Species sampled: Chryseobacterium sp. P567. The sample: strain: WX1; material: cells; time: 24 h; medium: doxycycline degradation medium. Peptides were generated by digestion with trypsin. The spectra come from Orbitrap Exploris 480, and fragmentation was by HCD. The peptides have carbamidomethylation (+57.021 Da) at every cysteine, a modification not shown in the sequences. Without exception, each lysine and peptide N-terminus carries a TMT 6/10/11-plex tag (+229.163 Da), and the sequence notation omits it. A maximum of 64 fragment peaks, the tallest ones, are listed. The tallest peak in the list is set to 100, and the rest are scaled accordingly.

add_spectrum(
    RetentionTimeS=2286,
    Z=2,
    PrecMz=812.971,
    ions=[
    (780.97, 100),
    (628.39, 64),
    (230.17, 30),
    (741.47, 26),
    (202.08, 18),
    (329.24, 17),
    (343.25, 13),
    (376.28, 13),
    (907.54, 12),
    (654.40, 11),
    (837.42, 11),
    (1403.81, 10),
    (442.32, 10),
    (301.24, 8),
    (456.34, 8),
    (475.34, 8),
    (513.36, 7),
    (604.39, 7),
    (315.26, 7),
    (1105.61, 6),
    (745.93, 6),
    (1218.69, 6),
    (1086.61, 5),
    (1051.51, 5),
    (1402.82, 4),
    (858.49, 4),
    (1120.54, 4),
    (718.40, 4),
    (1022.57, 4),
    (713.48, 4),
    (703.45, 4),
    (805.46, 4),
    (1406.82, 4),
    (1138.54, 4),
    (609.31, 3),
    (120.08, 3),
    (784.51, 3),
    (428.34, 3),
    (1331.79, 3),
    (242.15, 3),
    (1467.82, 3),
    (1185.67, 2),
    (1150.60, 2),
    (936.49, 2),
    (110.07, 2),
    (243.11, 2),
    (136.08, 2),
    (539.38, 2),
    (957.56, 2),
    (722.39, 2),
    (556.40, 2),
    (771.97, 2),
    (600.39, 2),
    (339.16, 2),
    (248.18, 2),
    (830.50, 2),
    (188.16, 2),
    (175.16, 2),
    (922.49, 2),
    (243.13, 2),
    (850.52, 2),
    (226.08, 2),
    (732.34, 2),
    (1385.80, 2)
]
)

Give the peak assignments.
y1 +K (376.28), y2 +V (475.34), y3 +E (604.39), y4 +V (703.45), y5 +F (850.52), y6 +G (907.54), y7 +D (1022.57), b1 +L (343.25), b2 +L (456.34), b4 +M[+15.9949]D (718.40), b6 +GF (922.49), b8 +VE (1150.60), y8-64 (1105.61), y9-64 (1218.69), b3-64 (539.38), b4-64 (654.40), b6-64 (858.49), b7-64 (957.56), b8-64 (1086.61), b9-64 (1185.67), a1 (315.26), a2 (428.34), p-64^2 (780.97), imm. F (120.08), intact tag (230.17)

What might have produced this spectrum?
{"LLM[+15.9949]DGFVEVK": 0.99}

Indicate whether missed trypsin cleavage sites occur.
No missed cleavages.